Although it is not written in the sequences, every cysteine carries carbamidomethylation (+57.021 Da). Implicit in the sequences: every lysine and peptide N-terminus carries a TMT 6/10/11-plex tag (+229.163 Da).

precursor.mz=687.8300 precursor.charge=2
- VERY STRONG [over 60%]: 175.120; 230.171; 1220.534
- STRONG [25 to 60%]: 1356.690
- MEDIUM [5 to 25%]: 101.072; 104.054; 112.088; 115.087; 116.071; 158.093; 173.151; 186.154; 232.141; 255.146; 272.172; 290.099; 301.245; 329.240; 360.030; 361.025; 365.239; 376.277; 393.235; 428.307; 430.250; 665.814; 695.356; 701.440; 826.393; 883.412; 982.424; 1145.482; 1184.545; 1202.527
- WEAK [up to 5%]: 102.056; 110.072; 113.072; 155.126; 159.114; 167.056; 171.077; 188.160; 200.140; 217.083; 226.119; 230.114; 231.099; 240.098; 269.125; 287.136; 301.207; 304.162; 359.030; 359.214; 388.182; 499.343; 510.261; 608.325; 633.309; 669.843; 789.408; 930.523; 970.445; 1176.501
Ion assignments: 175.120 = y1 | 304.162 = y2 | 982.424 = y10 | 393.235 = b1 | 608.325 = b4 | 695.356 = b5 | 826.393 = b6 | 883.412 = b7 | 970.445 = b8 | 158.093 = y1-NH3 | 287.136 = y2-NH3 | 388.182 = y3-NH3 | 365.239 = a1 | 102.056 = imm(E) | 104.054 = imm(M) | 112.088 = imm(R-NH3) | 230.171 = cleaved tag
Candidate sequences:
- YGGTSMGSTER (0.99)
PTMs: only the fixed ones
Formula: C53[13C]4H92N15[15N]O21S
Theoretical neutral mass: 1373.6448 Da
Precursor mass error: +0.5 ppm
Matched intensity: 42%
Cleavages seen: 8 of 10
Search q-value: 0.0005
Protein match: Aspartokinase (lysC, Q0KCA5)
Residues: 8-18
Organism: Cupriavidus necator
Precursor neutral mass: 1373.645 Da

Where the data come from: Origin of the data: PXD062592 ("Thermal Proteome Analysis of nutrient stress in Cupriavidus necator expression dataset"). The material is from Cupriavidus necator H16. Sample conditions: strain: H16; material: cells. Digest: trypsin. Analysis was carried out on Q Exactive. Fragment m/z values are singly charged equivalents where a charge could be assigned, and as recorded otherwise.